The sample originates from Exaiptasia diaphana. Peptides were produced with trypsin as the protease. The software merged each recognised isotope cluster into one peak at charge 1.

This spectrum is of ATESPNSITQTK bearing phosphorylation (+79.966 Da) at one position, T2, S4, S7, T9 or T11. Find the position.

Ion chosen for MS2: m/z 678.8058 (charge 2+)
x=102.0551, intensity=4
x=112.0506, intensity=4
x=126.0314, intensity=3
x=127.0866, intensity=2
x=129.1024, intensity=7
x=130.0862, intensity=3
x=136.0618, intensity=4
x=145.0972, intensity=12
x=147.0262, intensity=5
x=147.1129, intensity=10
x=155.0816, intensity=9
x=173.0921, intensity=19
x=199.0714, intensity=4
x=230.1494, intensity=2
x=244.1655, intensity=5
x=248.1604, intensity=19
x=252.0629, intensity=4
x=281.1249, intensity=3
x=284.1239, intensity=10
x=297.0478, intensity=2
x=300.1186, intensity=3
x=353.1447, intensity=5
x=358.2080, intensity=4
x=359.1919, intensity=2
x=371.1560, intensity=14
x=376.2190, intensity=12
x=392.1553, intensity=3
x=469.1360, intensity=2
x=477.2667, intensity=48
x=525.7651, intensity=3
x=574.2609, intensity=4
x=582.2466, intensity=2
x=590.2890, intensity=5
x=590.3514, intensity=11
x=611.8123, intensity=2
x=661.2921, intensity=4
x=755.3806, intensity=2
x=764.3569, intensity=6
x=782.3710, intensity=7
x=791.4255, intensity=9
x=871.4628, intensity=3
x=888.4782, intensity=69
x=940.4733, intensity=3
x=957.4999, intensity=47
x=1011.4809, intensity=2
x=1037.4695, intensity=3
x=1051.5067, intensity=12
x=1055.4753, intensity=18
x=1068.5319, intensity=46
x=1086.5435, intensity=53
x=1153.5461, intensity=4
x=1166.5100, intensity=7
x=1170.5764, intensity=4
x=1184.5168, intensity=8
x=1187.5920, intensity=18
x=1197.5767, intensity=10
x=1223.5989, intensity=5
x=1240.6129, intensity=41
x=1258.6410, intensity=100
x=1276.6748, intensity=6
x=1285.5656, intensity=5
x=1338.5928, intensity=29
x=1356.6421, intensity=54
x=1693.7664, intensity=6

With the modification on S4 there is a fit to b2 at 173.0921, y9 at 1055.4753 and y10 at 1184.5168; with it on T2 there is not. Putting the modification on S4 matches b4 at 469.1360, y7 at 791.4255 and y8 at 888.4782; putting it on S7 does not. A modification at S4 accounts for y4 at 477.2667, y5 at 590.3514 and y8 at 888.4782, whereas one at T9 does not. The modification resides on S4; written in full, ATES(+79.97)PNSITQTK.

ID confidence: 0.99
Peak labels: 102.0551 is immonium E, 129.1024 is y1-H2O, 130.0862 is y1-NH3, 145.0972 is a2, 147.1129 is y1, 155.0816 is b2-H2O, 173.0921 is b2, 230.1494 is y2-H2O, 248.1604 is y2, 284.1239 is b3-H2O, 297.0478 is ES(+79.97) internal, 358.2080 is y3-H2O, 359.1919 is y3-NH3, 371.1560 is b4-H3PO4, 376.2190 is y3, 469.1360 is b4, 477.2667 is y4, 582.2466 is b6-H3PO4, 590.3514 is y5, 782.3710 is b8-H3PO4, 791.4255 is y7, 888.4782 is y8, 957.4999 is y9-H3PO4, 1011.4809 is b10-H3PO4, 1037.4695 is y9-H2O, 1055.4753 is y9, 1086.5435 is y10-H3PO4, 1166.5100 is y10-H2O, 1184.5168 is y10, 1187.5920 is y11-H3PO4, 1285.5656 is y11